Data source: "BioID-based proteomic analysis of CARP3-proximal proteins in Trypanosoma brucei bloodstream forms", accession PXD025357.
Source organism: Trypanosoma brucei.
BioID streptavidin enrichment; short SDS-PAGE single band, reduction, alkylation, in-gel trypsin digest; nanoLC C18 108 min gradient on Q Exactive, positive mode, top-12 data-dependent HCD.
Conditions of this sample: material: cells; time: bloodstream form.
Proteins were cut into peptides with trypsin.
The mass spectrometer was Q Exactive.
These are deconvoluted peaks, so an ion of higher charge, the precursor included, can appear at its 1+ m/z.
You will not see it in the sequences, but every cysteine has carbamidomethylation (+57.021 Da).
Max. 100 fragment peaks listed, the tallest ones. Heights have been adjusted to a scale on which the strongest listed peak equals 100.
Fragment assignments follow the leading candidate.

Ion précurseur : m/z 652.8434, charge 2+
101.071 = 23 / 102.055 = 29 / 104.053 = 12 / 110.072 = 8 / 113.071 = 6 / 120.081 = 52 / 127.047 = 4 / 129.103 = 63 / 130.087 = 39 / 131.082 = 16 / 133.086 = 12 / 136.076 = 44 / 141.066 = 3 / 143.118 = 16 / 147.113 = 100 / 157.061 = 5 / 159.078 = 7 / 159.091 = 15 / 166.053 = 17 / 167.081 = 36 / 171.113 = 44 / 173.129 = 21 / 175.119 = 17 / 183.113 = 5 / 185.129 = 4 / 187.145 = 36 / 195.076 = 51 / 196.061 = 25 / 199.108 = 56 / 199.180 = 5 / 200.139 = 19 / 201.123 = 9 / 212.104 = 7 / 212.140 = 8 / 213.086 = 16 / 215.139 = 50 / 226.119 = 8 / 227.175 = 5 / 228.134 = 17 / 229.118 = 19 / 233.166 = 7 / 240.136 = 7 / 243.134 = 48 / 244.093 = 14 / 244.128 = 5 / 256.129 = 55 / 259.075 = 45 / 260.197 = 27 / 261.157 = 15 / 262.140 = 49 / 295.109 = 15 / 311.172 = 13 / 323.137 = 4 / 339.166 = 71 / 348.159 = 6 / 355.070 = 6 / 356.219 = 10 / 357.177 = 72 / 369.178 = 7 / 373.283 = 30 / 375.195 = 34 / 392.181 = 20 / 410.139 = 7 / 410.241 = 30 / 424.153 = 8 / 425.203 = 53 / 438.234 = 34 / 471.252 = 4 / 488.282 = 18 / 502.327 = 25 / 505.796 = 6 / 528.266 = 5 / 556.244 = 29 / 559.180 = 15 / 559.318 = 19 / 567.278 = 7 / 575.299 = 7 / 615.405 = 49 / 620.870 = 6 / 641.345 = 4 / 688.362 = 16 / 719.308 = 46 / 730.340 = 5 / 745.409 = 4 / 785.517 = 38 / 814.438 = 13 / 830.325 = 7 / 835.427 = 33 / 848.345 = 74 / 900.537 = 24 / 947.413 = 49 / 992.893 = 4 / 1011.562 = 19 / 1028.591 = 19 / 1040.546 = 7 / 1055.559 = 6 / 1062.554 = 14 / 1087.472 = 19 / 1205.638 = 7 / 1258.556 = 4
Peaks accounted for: 147.113: y1, 260.197: y2, 373.283: y3, 502.327: y4, 615.405: y5, 785.517: y7, 900.537: y8, 1028.591: y9, 129.103: y1-H2O, 130.087: y1-NH3, 1011.562: y9-NH3, 505.796: y9-H2O++, 213.086: b2-CH4SO, 259.075: b2-H2O, 559.180: b5-H2O, 102.055: a1, 356.219: internal ILE, 101.071: immonium Q, 104.053: immonium M
Candidate sequences:
1) EM[+15.9949]QDGILELIK - 99%
Mods: oxidation on M2
Mass error: +2.2 ppm
Matched intensity: 27%
Bond coverage: 8 of 10
Residues whose order the peaks leave open: E1-M2, G5-I6